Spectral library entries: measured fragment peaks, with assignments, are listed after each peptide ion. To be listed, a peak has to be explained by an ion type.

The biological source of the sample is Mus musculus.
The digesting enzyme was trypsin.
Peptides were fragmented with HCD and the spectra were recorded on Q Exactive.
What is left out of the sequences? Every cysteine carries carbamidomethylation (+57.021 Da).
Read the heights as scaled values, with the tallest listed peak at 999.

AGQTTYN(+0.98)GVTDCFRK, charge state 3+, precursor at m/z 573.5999
120.081 = 999 = imm. F
129.066 = 307 = b_2
129.103 = 666 = y_1-H2O
130.087 = 239 = y_1-NH3
136.076 = 352 = imm. Y
147.113 = 334 = y_1
257.125 = 113 = b_3
303.215 = 58 = y_2
305.661 = 82 = y_4++
340.163 = 79 = b_4-H2O
341.147 = 56 = b_4-NH3
358.173 = 174 = b_4
413.698 = 127 = y_6++
491.743 = 317 = y_8++
549.258 = 259 = y_9++
610.315 = 266 = y_4
630.789 = 486 = y_10++
722.832 = 84 = y_12-H2O++
725.342 = 185 = y_5
731.839 = 411 = y_12++
787.361 = 109 = y_13-NH3++
808.387 = 69 = y_6-H2O
815.870 = 74 = y_14-NH3++
824.381 = 87 = y_14++
826.392 = 846 = y_6
925.458 = 34 = y_7
982.479 = 279 = y_8
1097.505 = 322 = y_9
1260.577 = 139 = y_10
Estimated probability: 0.99

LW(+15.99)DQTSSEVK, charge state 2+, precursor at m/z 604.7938
84.045 = 55 = imm. E-H2O
84.082 = 102 = imm. K-NH3
86.097 = 481 = imm. L/I
101.072 = 17 = imm. Q
102.056 = 21 = imm. E
129.103 = 173 = y_1-H2O
130.086 = 89 = y_1-NH3
147.113 = 172 = y_1
189.088 = 16 = int. TS
217.082 = 51 = int. SE
244.094 = 18 = int. DQ
246.182 = 120 = y_2
288.172 = 235 = a_2
290.114 = 35 = int. W(+15.99)D-CO
304.116 = 12 = int. SSE
316.166 = 247 = b_2
318.109 = 111 = int. W(+15.99)D
357.215 = 13 = y_3-H2O
431.193 = 94 = b_3
446.168 = 21 = int. W(+15.99)DQ
462.256 = 23 = y_4
539.247 = 132 = y_9-H2O++
548.255 = 153 = y_9++
549.288 = 110 = y_5
650.338 = 203 = y_6
760.386 = 15 = y_7-H2O
761.367 = 62 = y_7-NH3
778.396 = 175 = y_7
875.405 = 39 = y_8-H2O
893.422 = 999 = y_8
Estimated probability: 0.90

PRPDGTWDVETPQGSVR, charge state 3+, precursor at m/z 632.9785
158.092 = 18 = y_1-NH3
159.092 = 165 = imm. W
171.113 = 93 = int. TP-CO
175.119 = 81 = y_1
181.098 = 19 = int. TP-H2O
186.089 = 24 = int. QG
187.108 = 87 = int. SV
199.108 = 119 = int. TP
201.124 = 81 = int. VE-CO
213.087 = 53 = int. PD
215.103 = 28 = int. DV
226.119 = 33 = int. PQ
229.119 = 58 = int. VE
254.162 = 121 = b_2
302.114 = 26 = int. WD
313.666 = 25 = y_6-NH3++
322.180 = 444 = y_6++
363.700 = 18 = y_7-H2O++
372.706 = 108 = y_7++
405.699 = 57 = b_7++
418.241 = 144 = y_4
454.207 = 25 = b_8-H2O++
463.212 = 757 = b_8++
466.242 = 91 = b_4
503.742 = 19 = b_9-H2O++
512.750 = 113 = b_9++
523.260 = 20 = b_5
546.299 = 138 = y_5
577.269 = 162 = b_10++
606.304 = 97 = b_6-H2O
618.788 = 30 = b_11-H2O++
624.309 = 169 = b_6
626.330 = 59 = y_6-NH3
626.975 = 91 = parent-H2O+++
627.793 = 77 = b_11++
643.353 = 999 = y_6
672.264 = 18 = int. PDGTWD
744.403 = 384 = y_7
803.375 = 18 = b_15-H2O++
810.398 = 134 = b_7
855.425 = 115 = y_8-H2O
873.445 = 382 = y_8
925.419 = 627 = b_8
954.500 = 25 = y_9-H2O
972.514 = 78 = y_9
1024.488 = 125 = b_9
1087.543 = 58 = y_10
1153.524 = 149 = b_10
1236.574 = 76 = b_11-H2O
1254.589 = 19 = b_11
1255.586 = 21 = b_11 isotope
Estimated probability: 0.99

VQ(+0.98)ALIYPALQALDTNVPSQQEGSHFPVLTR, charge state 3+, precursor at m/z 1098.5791
229.118 = 226 = b_2
276.167 = 18 = y_2
282.183 = 28 = int. PAL
298.213 = 57 = int. ALI
300.156 = 474 = b_3
314.172 = 85 = int. Q(+0.98)AL
332.160 = 15 = int. YPA
385.247 = 167 = a_4
389.251 = 25 = y_3
410.241 = 28 = int. PALQ
413.240 = 398 = b_4
427.257 = 138 = int. Q(+0.98)ALI
498.329 = 79 = a_5
526.326 = 194 = b_5
585.374 = 232 = y_5
594.361 = 29 = int. PALQAL
689.387 = 92 = b_6
732.441 = 93 = y_6
791.907 = 203 = y_14++
948.980 = 64 = y_17++
1006.512 = 89 = y_18++
1013.555 = 70 = y_9
1063.039 = 68 = y_19++
1090.029 = 30 = y_20-NH3++
1142.602 = 29 = y_10
1154.056 = 20 = y_21-NH3++
1162.582 = 24 = y_21++
1219.140 = 36 = y_22++
1270.646 = 22 = y_11
1294.675 = 128 = y_24-NH3++
1303.182 = 999 = y_24++
1376.206 = 69 = y_25-NH3++
1384.709 = 570 = y_25++
1441.240 = 166 = y_26++
1497.781 = 26 = y_27++
1498.813 = 21 = b_14
1533.305 = 19 = y_28++
1582.804 = 435 = y_14
1681.860 = 28 = y_15
1795.886 = 26 = y_16
1896.961 = 93 = y_17
2012.007 = 55 = y_18
Estimated probability: 0.98

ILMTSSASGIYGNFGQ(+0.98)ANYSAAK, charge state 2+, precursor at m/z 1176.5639
199.181 = 139 = a_2
218.151 = 104 = y_2
223.108 = 25 = int. YS-CO
227.176 = 286 = b_2
233.096 = 41 = int. MT
251.104 = 19 = int. YS
289.188 = 94 = y_3
328.169 = 27 = int. LMT-H2O
346.180 = 37 = int. LMT
358.215 = 83 = b_3
376.222 = 176 = y_4
459.265 = 83 = b_4
528.287 = 38 = b_5-H2O
539.284 = 106 = y_5
615.323 = 35 = b_6-H2O
633.321 = 22 = b_6
653.327 = 206 = y_6
686.360 = 71 = b_7-H2O
704.360 = 18 = b_7
724.363 = 184 = y_7
773.386 = 81 = b_8-H2O
848.420 = 141 = b_9
853.396 = 82 = y_8
910.427 = 313 = y_9
943.496 = 39 = b_10-H2O
961.505 = 103 = b_10
1054.470 = 22 = y_21-H2O++
1057.496 = 213 = y_10
1106.553 = 40 = b_11-H2O
1124.565 = 28 = b_11
1167.552 = 81 = parent-H2O++
1171.537 = 160 = y_11
1211.539 = 31 = y_12-NH3
1228.563 = 706 = y_12
1374.609 = 41 = y_13-NH3
1391.628 = 999 = y_13
1504.725 = 165 = y_14
1561.731 = 490 = y_15
1630.772 = 30 = y_16-H2O
1631.721 = 29 = y_16-NH3
1648.770 = 600 = y_16
1702.782 = 27 = y_17-NH3
1719.809 = 178 = y_17
1789.787 = 25 = y_18-NH3
1806.845 = 215 = y_18
1893.883 = 148 = y_19
1994.909 = 64 = y_20
Estimated probability: 0.99

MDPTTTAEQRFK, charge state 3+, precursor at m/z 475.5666
101.072 = 58 = imm. Q
102.056 = 45 = imm. E
104.054 = 369 = imm. M
120.082 = 294 = imm. F
129.103 = 423 = y_1-H2O
130.087 = 253 = y_1-NH3
147.113 = 288 = y_1
171.113 = 198 = int. PT-CO
175.107 = 57 = int. TT-CO
181.098 = 42 = int. PT-H2O
185.093 = 54 = int. TT-H2O
199.109 = 133 = int. PT
203.103 = 54 = int. TT
219.081 = 322 = a_2
247.076 = 305 = b_2
294.179 = 41 = y_2
389.715 = 44 = y_6++
393.545 = 410 = y_10+++
433.260 = 34 = y_3-NH3
440.236 = 44 = y_7++
490.763 = 245 = y_8++
541.288 = 248 = y_9++
578.343 = 69 = y_4
580.806 = 50 = y_10-H2O++
589.814 = 999 = y_10++
647.331 = 224 = y_11++
707.381 = 127 = y_5
778.424 = 186 = y_6
879.467 = 204 = y_7
980.516 = 173 = y_8
1081.558 = 50 = y_9
Estimated probability: 0.99